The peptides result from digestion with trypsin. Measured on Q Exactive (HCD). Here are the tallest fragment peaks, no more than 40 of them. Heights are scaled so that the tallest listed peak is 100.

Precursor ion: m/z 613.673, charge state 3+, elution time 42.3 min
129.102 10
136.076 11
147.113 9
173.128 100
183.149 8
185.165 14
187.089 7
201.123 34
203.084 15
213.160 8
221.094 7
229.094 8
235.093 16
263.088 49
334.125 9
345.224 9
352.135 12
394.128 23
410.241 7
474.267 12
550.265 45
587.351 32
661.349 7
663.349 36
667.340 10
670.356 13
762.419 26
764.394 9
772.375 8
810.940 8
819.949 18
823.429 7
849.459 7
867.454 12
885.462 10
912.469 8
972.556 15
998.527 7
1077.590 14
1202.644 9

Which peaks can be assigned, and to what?
a2: 173.128
y5: 550.265
y6: 663.349
b2: 201.123
y7: 762.419
y15++: 819.949
y9: 972.556
b10: 1077.590
int(IV-CO): 185.165
y12++: 670.356
b8: 867.454
y1-H2O: 129.102
y1: 147.113
y11: 1202.644
y15-H2O++: 810.940
int(IV): 213.160
y12-H2O++: 661.349

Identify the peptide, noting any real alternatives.
* SIVTVHTEPIVLGTNMK | 0.99

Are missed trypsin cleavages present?
No, none.

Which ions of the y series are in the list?
y1, y5, y6, y7, y9, y11, y12 and y15.

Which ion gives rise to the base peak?
The peak at m/z 173.128 is the ion a2, which here means the first 2 residues (SI), charge 1+, minus CO.

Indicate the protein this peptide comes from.
Obscurin (PSYICH_LOCUS8494, A0A9P0GAI6), residues 1670 to 1686.